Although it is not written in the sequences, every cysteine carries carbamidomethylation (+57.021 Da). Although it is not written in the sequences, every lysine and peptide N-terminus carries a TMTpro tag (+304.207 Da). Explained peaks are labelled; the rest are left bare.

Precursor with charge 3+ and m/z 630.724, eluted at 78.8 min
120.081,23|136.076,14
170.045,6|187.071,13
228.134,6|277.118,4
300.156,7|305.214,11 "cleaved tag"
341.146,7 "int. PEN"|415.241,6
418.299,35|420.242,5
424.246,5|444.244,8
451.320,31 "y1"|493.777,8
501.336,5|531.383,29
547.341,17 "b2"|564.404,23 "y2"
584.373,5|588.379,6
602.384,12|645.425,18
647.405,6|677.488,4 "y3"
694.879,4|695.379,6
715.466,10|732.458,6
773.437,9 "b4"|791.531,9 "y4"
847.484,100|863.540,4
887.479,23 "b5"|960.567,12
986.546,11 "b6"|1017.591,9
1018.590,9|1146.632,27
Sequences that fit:
* ELPENVINILK (confidence 0.95)
Modifications: only the fixed ones
Calculated mass: 1889.1483 Da
Cleavages seen: 8 of 10
Protein match: TBC domain-containing protein kinase-like protein (Tbck, Q8BM85)
Location: 241-251
Organism: Mus musculus
Observed mass: 1889.150 Da
Order not shown by the fragments: E1-L2, P3-E4

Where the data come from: The biological source of the sample is Mus musculus. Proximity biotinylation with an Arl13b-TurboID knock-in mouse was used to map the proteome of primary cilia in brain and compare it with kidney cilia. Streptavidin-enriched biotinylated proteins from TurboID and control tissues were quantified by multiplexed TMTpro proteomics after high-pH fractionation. For digestion, trypsin was used. The fragmentation method was HCD.